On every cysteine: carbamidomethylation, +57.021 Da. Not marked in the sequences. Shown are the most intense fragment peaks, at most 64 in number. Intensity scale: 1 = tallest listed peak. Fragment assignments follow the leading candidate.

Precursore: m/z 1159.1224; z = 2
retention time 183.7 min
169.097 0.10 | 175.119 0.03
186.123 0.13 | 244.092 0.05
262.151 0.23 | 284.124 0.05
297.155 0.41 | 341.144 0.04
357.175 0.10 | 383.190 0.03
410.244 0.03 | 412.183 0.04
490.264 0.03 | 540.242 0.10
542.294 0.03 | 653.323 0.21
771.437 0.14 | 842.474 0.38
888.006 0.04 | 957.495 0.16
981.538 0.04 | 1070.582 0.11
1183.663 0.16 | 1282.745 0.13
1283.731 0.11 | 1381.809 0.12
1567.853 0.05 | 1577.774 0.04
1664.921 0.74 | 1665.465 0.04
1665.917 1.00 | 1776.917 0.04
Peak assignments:
1665.917 → y16 M+1
1664.921 → y16
297.155 → internal PAQ
842.474 → y8
262.151 → y2
653.323 → b7
1183.663 → y11
957.495 → y9
771.437 → y7
1282.745 → y12
1381.809 → y13
1070.582 → y10
357.175 → b4
169.097 → internal PA
284.124 → internal GEP
1567.853 → y15
244.092 → internal GGE
888.006 → y17-H2O^2
412.183 → internal QPGE
341.144 → internal GGEP
383.190 → internal PGEV
490.264 → y4
175.119 → y1
Matches:
1. IGGEPAQPGEVVLLDAPALLDSR 0.99
Molecular formula: C102H169N27O34
Monoisotopic mass: 2316.2325 Da
Error: -1.0 ppm
Intensity explained: 88%
Cleavages seen: 13 of 22
Taxon: Pseudomonas aeruginosa
Residues whose order the peaks leave open: I1-E4, P5-Q7, G9-E10, P17-L19, L20-D21

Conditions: Derived from Pseudomonas aeruginosa PAO1. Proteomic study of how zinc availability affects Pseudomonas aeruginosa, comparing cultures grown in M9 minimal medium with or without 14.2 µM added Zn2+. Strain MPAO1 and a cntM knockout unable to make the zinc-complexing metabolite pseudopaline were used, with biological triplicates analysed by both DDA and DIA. Cell pellets lysed in HEPES/SDS, benzonase, DTT/iodoacetamide, magnetic bead (SP3-like) clean-up, trypsin digestion; C18 nanoLC 240-min gradient on Q Exactive, DDA top10 and DIA 24 m/z windows. Conditions of this sample: material: cells; medium: M9 minimal medium; time: 16 h (mid-log phase). The digestion used trypsin. Acquired on Q Exactive.